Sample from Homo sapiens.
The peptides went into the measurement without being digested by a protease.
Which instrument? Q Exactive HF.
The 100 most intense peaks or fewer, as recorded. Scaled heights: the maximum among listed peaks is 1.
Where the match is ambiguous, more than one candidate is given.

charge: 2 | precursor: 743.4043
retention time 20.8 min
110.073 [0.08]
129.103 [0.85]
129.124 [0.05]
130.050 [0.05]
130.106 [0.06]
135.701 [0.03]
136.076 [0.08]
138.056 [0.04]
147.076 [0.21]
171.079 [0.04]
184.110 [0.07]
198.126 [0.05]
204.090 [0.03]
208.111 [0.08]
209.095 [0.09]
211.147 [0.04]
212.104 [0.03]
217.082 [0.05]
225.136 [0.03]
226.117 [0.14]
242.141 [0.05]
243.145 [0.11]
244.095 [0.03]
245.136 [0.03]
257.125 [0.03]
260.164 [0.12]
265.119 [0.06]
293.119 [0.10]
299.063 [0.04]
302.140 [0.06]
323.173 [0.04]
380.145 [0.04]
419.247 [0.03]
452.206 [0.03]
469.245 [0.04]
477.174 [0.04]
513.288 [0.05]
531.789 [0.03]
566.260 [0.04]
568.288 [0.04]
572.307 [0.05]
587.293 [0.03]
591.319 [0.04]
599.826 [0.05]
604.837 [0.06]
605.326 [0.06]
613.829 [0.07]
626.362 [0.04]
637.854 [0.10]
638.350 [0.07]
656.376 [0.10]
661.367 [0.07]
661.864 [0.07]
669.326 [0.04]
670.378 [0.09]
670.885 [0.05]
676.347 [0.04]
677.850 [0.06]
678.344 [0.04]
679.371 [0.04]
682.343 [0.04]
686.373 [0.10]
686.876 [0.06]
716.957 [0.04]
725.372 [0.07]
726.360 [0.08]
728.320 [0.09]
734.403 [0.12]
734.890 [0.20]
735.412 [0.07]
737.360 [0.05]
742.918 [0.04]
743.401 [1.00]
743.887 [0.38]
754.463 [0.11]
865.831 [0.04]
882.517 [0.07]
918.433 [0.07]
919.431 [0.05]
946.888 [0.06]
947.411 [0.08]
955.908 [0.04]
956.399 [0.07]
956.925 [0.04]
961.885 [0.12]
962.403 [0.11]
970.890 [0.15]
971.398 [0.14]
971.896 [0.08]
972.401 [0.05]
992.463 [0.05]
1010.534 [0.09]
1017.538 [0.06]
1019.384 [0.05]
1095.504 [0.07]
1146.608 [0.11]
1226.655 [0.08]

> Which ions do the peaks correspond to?
147.08 is y1 +Q | 260.16 is y2 +L | 244.10 is b2 +EN | 513.29 is b4 +LR | 626.36 is b5 +L | 754.46 is b6 +K | 882.52 is b7 +Q | 1226.66 is b10 +QSE | 613.83 is b10 2+ | 670.38 is b11 2+ +L | 130.05 is y1-NH3 | 604.84 is b10-H2O 2+ | 605.33 is b10-NH3 2+ | 661.37 is b11-H2O 2+ | 661.86 is b11-NH3 2+ | 734.40 is precursor-H2O 2+ | 734.89 is precursor-NH3 2+ | 670.89 is b11 2+ iso1

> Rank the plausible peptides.
- ENLRLKQQSELQ | 0.99

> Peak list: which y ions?
y1 and y2.

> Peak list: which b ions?
b2, b4, b5, b6, b7, b10 and b11.

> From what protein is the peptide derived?
LIM and SH3 domain protein 1 (LASP1, Q14847), residues 70 to 81.